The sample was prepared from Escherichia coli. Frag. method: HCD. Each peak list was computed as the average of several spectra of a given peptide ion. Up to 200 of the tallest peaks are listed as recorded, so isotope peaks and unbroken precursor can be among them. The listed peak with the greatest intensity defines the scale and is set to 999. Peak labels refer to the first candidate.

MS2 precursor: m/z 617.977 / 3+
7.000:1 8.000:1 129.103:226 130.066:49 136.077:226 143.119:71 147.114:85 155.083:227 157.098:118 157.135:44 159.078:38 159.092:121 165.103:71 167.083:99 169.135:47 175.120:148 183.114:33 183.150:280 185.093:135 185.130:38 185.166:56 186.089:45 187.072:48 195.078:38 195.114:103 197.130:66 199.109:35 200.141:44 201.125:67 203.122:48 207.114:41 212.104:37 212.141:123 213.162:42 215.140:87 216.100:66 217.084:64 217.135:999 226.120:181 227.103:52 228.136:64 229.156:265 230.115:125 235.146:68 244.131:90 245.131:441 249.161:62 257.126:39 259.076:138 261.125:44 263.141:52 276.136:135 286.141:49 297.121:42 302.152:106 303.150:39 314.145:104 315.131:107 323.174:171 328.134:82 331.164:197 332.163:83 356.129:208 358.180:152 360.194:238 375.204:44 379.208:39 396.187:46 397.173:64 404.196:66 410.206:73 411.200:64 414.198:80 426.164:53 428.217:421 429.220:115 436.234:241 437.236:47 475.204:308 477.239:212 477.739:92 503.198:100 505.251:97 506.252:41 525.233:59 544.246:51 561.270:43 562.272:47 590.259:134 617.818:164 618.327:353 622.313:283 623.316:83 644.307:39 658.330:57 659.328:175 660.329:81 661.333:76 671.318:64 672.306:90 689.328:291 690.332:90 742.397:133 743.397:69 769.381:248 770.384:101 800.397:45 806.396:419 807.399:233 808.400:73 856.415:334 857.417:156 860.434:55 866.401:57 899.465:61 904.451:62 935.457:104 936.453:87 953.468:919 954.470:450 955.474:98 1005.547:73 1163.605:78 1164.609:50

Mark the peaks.
175.120,y1
379.208,y3
436.234,y4
622.313,y5
769.381,y6
856.415,y7
953.468,y8
477.239,y8^2
1163.605,y10
276.136,b2
404.196,b3
590.259,b5
689.328,b6
899.465,b8
303.150,y5-17^2
935.457,y8-18
671.318,b6-18
672.306,b6-17
562.272,a5
661.333,a6
286.141,int. GEV
297.121,int. QGE-18
314.145,int. QQG
315.131,int. QGE
332.163,int. PSF
414.198,int. QGEV
159.092,imm W
437.236,y4 M+1
477.739,y8^2 M+1
623.316,y5 M+1
690.332,b6 M+1
770.384,y6 M+1
857.417,y7 M+1
936.453,y8-18 M+1
954.470,y8 M+1
955.474,y8 M+2
1164.609,y10 M+1

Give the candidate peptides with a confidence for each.
FQQGEVPLPSFWGGFR [0.99]

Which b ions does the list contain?
b2, b3, b5, b6 and b8.